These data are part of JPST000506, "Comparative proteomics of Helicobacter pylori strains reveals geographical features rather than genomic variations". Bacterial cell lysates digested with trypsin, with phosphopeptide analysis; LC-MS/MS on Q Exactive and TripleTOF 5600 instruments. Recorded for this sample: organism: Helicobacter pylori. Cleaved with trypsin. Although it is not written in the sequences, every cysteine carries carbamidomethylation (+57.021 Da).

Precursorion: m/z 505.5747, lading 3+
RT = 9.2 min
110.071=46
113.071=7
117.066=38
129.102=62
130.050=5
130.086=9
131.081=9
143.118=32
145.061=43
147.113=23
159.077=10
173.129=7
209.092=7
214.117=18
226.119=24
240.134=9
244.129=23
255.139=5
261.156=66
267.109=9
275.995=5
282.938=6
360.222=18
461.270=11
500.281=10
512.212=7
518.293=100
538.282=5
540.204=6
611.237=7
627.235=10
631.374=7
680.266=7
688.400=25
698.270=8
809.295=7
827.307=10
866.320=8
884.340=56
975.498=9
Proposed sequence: SGEEHSAEGLGTVNK (prob. 99%)
Monoisotopic mass: 1513.7009 Da
Error: +0.9 ppm
Matched intensity: 84%
Bond coverage: 11 of 14
Assigned peaks:
110.071=46 [immonium H]
113.071=7 [unassigned]
117.066=38 [a(2)+]
129.102=62 [y(1)-H2O+]
130.050=5 [unassigned]
130.086=9 [y(1)-NH3+]
131.081=9 [y(2)++]
143.118=32 [unassigned]
145.061=43 [b(2)+]
147.113=23 [y(1)+]
159.077=10 [SA internal]
173.129=7 [unassigned]
209.092=7 [unassigned]
214.117=18 [VN internal]
226.119=24 [unassigned]
240.134=9 [unassigned]
244.129=23 [y(2)-NH3+]
255.139=5 [unassigned]
261.156=66 [y(2)+]
267.109=9 [EH internal]
275.995=5 [unassigned]
282.938=6 [unassigned]
360.222=18 [y(3)+]
461.270=11 [y(4)+]
500.281=10 [y(5)-H2O+]
512.212=7 [a(5)+]
518.293=100 [y(5)+]
538.282=5 [unassigned]
540.204=6 [b(5)+]
611.237=7 [unassigned]
627.235=10 [b(6)+]
631.374=7 [y(6)+]
680.266=7 [b(7)-H2O+]
688.400=25 [y(7)+]
698.270=8 [b(7)+]
809.295=7 [b(8)-H2O+]
827.307=10 [b(8)+]
866.320=8 [b(9)-H2O+]
884.340=56 [b(9)+]
975.498=9 [y(10)+]